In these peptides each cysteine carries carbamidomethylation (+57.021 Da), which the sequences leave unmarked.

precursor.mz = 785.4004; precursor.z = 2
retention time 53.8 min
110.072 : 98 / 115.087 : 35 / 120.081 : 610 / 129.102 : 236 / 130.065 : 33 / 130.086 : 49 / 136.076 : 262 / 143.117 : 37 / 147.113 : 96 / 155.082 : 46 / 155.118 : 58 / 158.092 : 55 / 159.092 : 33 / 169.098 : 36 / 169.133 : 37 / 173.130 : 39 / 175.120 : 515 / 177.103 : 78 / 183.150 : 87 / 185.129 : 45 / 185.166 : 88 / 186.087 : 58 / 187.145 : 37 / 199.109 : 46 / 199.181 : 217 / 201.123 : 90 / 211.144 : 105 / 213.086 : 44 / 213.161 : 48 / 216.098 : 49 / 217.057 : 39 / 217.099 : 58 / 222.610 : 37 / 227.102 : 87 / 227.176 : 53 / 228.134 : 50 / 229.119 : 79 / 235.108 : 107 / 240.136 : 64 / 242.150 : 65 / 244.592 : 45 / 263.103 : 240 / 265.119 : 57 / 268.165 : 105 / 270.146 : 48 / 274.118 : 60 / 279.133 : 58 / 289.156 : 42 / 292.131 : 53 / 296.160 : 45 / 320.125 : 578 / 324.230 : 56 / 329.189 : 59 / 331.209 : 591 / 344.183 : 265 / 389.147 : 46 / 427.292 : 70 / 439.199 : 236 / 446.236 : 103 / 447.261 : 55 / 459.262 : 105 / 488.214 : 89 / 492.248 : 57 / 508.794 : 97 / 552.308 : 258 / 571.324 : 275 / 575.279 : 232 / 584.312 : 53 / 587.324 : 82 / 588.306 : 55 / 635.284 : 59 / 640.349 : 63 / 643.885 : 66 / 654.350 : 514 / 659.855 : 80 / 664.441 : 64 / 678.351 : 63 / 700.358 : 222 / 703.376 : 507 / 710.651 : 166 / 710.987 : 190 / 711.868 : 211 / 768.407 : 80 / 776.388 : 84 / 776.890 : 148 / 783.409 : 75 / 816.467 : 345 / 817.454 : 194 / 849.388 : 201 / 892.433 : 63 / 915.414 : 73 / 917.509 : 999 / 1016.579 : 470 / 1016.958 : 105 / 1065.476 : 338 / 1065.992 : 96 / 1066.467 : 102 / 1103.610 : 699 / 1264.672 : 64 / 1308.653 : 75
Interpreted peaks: y(1) at 175.120; y(3) at 331.209; y(4) at 446.236; y(5) at 575.279; y(6) at 703.376; y(7) at 816.467; y(8) at 917.509; y(8)^2 at 459.262; y(9) at 1016.579; y(9)^2 at 508.794; y(10) at 1103.610; y(10)^2 at 552.308; y(12)^2 at 654.350; y(13)^2 at 711.868; b(2) at 263.103; b(3) at 320.125; y(1)-NH3 at 158.092; b(6)-H2O at 635.284; a(2) at 235.108; a(3) at 292.131; parent-H2O^2 at 776.388; parent-NH3^2 at 776.890; int. VT-CO at 173.130; int. VT at 201.123; immonium F at 120.081
Proposed peptide: FN[+0.9840]GFSVTLKEDGVR
Reliability: firm, 99%
PTMs: deamidation on N2
Chemical formula: C70H108N18O23
Precursor error: +1.8 ppm
Intensity explained: 53%
Source protein: Solute carrier family 25 member 3 (SLC25A3, Q00325)
Order not fixed by the main ion series: G12-V13

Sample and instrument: The sample analysed here came from Homo sapiens. Fragmented by HCD.